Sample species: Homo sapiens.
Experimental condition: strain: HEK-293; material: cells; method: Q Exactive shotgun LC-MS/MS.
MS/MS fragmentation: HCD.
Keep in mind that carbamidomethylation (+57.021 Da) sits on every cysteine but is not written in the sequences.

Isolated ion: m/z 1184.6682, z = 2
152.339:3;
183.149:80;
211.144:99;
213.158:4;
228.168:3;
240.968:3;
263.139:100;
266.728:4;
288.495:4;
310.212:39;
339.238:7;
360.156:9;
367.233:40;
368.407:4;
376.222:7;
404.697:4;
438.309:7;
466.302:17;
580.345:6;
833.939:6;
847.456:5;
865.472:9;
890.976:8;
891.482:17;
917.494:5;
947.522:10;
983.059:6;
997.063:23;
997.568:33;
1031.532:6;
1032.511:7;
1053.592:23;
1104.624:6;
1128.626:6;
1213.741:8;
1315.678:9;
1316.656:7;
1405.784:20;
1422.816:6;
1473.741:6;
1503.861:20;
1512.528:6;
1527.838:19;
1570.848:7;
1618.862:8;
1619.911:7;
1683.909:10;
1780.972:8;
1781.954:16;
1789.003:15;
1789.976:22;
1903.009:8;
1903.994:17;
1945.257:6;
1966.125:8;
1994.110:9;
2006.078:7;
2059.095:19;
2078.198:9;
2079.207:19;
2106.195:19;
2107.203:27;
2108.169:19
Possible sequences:
  PLVGVNGLDVTSLRPFDLVIPF, 99%
Modifications: none | Elemental formula: C112H178N26O30 | Calculated mass: 2367.3202 Da | Precursor mass error: +0.7 ppm | Explained intensity: 71% | Backbone bonds with an ion: 11 of 21 | Protein: Filamin-A (FLNA, P21333) | Position in protein: 1776-1797 | Stretches of unproven order: P1-L2, G7-L8, V10-R14, P15-D17, L18-V19, P21-F22
Annotation:
183.149  a(2)
211.144  b(2)
213.158  LV internal
263.139  y(2)
310.212  b(3)
339.238  a(4)
360.156  PFD internal
367.233  b(4)
376.222  y(3)
438.309  a(5)
466.302  b(5)
580.345  b(6)
847.456  b(9)-18
865.472  b(9)
890.976  b(17)^2
891.482  b(17)^2 iso1
947.522  y(8)
997.063  b(19)^2
997.568  b(19)^2 iso1
1053.592  b(20)^2
1503.861  y(13)
1618.862  y(14)
1780.972  b(17)
1789.003  y(16)
1903.009  y(17)
2059.095  y(19)
2078.198  a(20)
2079.207  a(20) iso1
2106.195  b(20)
2107.203  b(20) iso1